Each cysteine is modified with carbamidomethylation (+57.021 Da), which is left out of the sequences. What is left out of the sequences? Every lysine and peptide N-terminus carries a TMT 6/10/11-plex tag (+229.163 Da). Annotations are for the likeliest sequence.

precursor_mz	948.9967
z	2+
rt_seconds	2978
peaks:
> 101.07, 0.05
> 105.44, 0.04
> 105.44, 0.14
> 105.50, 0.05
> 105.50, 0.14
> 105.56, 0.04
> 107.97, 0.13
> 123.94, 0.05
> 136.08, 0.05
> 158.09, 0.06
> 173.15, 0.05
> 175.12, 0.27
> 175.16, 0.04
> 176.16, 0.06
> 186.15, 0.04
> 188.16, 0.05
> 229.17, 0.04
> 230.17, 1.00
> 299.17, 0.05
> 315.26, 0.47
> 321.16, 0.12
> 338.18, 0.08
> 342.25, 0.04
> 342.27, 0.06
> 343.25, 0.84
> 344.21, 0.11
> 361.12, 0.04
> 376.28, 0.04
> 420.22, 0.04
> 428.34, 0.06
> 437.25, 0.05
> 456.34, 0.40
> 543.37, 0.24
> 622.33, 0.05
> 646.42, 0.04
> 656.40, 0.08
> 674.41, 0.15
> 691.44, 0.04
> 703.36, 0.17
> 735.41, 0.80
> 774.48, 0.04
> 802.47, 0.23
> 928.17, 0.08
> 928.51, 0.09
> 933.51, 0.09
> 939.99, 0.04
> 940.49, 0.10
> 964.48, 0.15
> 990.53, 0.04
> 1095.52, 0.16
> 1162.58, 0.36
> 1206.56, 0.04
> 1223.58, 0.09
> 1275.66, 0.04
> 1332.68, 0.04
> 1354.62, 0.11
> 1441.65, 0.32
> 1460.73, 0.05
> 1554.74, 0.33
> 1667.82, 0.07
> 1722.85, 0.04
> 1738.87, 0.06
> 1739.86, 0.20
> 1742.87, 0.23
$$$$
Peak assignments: {"101.07": "Imm-Q", "136.08": "Imm-Y", "158.09": "y1-NH3", "175.12": "y1", "230.17": "whole tag", "299.17": "internal LGQ", "315.26": "a1", "321.16": "y2-NH3", "338.18": "y2", "343.25": "b1", "361.12": "internal MGGD", "420.22": "y3-NH3", "428.34": "a2", "437.25": "y3", "456.34": "b2", "543.37": "b3", "622.33": "y5", "646.42": "a4", "656.40": "b4-H2O", "674.41": "b4", "735.41": "y6", "774.48": "a5", "802.47": "b5", "933.51": "b6", "939.99": "precursor-H2O²⁺", "940.49": "precursor-NH3²⁺", "964.48": "y9", "990.53": "b7", "1095.52": "y10", "1162.58": "b9", "1206.56": "y11-NH3", "1223.58": "y11", "1275.66": "b10", "1332.68": "b11", "1354.62": "y12", "1441.65": "y13", "1460.73": "b12", "1554.74": "y14"}
Best hit: IISMQMGGDLGQVYR (0.99)
Modified residues: only the fixed ones
Chemical formula: C79[13C]4H138N21[15N]O24S2
Mass error: -0.6 ppm
Backbone bonds with an ion: 13 of 14
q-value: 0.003
Protein match: Arginine kinase (Q9NH48)
Residues: 230-244
Observed mass: 1895.979 Da
Residues the ladder does not order: G8-D9

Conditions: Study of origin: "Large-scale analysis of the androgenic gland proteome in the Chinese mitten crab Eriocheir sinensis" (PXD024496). Sample from Eriocheir sinensis. Conditions of this sample: material: androgenic gland. Proteolysis was carried out with trypsin. Data were collected with HCD fragmentation on Q Exactive HF.